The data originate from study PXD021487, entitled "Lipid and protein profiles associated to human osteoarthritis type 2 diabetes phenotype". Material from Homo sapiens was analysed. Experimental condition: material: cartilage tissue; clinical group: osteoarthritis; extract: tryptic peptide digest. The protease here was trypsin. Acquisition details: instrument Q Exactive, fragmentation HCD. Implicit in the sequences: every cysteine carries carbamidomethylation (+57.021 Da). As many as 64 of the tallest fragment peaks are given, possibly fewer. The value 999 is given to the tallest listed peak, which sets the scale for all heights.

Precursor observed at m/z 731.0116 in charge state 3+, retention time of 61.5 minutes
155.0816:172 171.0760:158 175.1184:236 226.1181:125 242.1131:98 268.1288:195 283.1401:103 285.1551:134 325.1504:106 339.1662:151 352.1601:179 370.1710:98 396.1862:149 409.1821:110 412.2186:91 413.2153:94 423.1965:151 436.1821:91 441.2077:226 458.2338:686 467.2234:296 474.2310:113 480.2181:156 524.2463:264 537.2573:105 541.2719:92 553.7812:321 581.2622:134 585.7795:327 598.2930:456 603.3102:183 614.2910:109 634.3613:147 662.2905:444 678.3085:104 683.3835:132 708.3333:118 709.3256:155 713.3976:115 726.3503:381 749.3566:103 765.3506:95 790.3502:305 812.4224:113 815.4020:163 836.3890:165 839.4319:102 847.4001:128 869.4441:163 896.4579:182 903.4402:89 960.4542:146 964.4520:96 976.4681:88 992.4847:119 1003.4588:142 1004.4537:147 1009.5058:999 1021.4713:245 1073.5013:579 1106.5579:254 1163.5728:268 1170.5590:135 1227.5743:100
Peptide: GASGPAGPP(+15.99)GAQGPP(+15.99)GLQGM(+15.99)PGER
Confidence: 0.45
Other candidates: GASGPAGPP(+15.99)GAQGPP(+15.99)GLQGMP(+15.99)GER, probability 0.20
Too few site-determining ions to place the modification firmly.
Neutral mass: 2190.013 Da
Peak labels for the first candidate: 175.12 = y1, 458.23 = y4, 662.29 = y6, 790.35 = y7, 903.44 = y8, 960.45 = y9, 1073.50 = y10, 537.26 = y10 2+, 1170.56 = y11, 585.78 = y11 2+, 1227.57 = y12, 614.29 = y12 2+, 847.40 = y17 2+, 370.17 = b5, 441.21 = b6, 708.33 = b9, 765.35 = b10, 836.39 = b11, 964.45 = b12, 1021.47 = b13, 541.27 = y5-CH4SO, 598.29 = y6-CH4SO, 726.35 = y7-CH4SO, 839.43 = y8-CH4SO, 896.46 = y9-CH4SO, 1009.51 = y10-CH4SO, 1106.56 = y11-CH4SO, 553.78 = y11-CH4SO 2+, 1163.57 = y12-CH4SO, 815.40 = y17-CH4SO 2+, 352.16 = b5-H2O, 423.20 = b6-H2O, 480.22 = b7-H2O, 1003.46 = b13-H2O, 413.22 = a6, 155.08 = GP internal, 171.08 = P(+15.99)G internal, 226.12 = GPA internal, 242.11 = SGP internal, 268.13 = GPP(+15.99) internal, 283.14 = QGP internal, 325.15 = GPP(+15.99)G internal, 339.17 = AGPP(+15.99) internal, 396.19 = QGPP(+15.99) internal, 412.22 = P(+15.99)GLQ internal, 467.22 = PP(+15.99)GAQ internal, 524.25 = PP(+15.99)GAQG internal, 1004.45 = b13-H2O iso1